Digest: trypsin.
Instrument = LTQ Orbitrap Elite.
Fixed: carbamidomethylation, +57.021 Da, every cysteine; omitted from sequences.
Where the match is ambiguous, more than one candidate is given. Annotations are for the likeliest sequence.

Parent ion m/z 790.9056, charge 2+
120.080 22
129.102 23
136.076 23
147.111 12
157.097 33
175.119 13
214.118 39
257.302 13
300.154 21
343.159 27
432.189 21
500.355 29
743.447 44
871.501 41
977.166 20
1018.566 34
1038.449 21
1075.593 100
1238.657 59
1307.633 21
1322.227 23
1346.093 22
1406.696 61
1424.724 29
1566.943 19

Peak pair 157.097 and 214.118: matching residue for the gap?
Observed 57.021, residue mass 57.021, matched to glycine (G).

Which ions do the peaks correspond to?
Imm-F 120.080, a1 129.102, Imm-Y 136.076, b1 157.097, y1 175.119, b2 214.118, b3 343.159, y4 500.355, y6 743.447, y7 871.501, y8 1018.566, y9 1075.593, y10 1238.657, b11 1307.633, b12 1406.696, y12 1424.724

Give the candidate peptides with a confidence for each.
[Carbamyl]-LGEYGFQNELIVR, 0.85; else another sequence or form, 0.15